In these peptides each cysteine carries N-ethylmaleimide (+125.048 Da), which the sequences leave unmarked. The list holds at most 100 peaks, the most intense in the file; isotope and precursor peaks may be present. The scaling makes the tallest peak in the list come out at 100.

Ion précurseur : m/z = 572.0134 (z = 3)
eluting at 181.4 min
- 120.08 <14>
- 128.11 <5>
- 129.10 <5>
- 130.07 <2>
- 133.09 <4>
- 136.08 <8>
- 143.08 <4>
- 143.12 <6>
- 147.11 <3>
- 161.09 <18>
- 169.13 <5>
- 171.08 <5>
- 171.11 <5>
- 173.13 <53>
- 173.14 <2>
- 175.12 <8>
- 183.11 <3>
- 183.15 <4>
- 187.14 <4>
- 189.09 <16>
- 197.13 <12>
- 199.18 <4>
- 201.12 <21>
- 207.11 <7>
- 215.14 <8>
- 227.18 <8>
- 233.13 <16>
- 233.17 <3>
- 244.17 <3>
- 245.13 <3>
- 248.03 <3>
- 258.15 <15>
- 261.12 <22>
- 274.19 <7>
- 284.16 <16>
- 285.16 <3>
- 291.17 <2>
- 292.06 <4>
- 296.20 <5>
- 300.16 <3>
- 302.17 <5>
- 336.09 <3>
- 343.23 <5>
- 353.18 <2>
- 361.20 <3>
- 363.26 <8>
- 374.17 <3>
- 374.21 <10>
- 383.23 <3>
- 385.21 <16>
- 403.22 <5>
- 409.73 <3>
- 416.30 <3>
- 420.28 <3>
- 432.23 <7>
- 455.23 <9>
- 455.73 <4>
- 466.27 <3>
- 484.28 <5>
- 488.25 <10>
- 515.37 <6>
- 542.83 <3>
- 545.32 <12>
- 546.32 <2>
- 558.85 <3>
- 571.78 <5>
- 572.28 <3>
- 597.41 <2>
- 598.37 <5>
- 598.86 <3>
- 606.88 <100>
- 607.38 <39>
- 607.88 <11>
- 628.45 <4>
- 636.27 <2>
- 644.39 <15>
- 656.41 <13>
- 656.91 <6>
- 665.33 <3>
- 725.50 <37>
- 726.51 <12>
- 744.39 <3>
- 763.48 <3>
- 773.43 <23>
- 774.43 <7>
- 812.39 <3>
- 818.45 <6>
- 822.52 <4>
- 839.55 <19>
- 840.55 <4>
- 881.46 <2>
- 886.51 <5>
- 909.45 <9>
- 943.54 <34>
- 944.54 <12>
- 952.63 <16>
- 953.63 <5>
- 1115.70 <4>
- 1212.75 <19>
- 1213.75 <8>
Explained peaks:
* 147.11 = y1
* 416.30 = y3
* 515.37 = y4
* 628.45 = y5
* 725.50 = y6
* 363.26 = y6++
* 839.55 = y7
* 420.28 = y7++
* 952.63 = y8
* 1115.70 = y9
* 1212.75 = y10
* 606.88 = y10++
* 656.41 = y11++
* 763.48 = y13++
* 189.09 = b2
* 302.17 = b3
* 403.22 = b4
* 129.10 = y1-H2O
* 822.52 = y7-NH3
* 598.37 = y10-NH3++
* 171.08 = b2-H2O
* 284.16 = b3-H2O
* 385.21 = b4-H2O
* 484.28 = b5-H2O
* 744.39 = b7-H2O
* 161.09 = a2
* 169.13 = int. VP-CO
* 187.14 = int. LT-CO
* 197.13 = int. VP
* 215.14 = int. LT
* 233.13 = int. PY-CO
* 261.12 = int. PY
* 374.21 = int. PYL
* 488.25 = int. PYLN
* 136.08 = imm(Y)
* 285.16 = b3-H2O M+1
* 598.86 = y10-NH3++ M+1
* 607.38 = y10++ M+1
* 607.88 = y10++ M+2
* 656.91 = y11++ M+1
* 726.51 = y6 M+1
* 840.55 = y7 M+1
* 953.63 = y8 M+1
* 1213.75 = y10 M+1
Proposed peptides:
  TSLTVPYLNPLVLRK	0.99
Modifications: none | Elemental formula: C80H136N20O21 | Theoretical neutral mass: 1713.0189 Da | Precursor error: -0.3 ppm | Backbone bonds with an ion: 12 of 14 | Protein's organism: Drosophila melanogaster | Precursor neutral mass: 1713.018 Da | Stretches of unproven order: T1-S2, L13-R14
Further peaks fit a co-eluting peptide: SLGLEVIAWR/2 at m/z 572.33, with y1 175.12, b2 201.12, b3 258.15, y2 361.20, y3 432.23, y4 545.32, y5 644.39, y6 773.43, y7 886.51, y8 943.54

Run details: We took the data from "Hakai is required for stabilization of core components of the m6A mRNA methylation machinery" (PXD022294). Sampled organism(s): Drosophila melanogaster. Conditions of this sample: strain: S2R+; material: cells; genotype: control knockdown (lacZ dsRNA). Proteins were digested with trypsin. The peptide ions were fragmented by HCD; the mass spectrometer was Q Exactive Plus.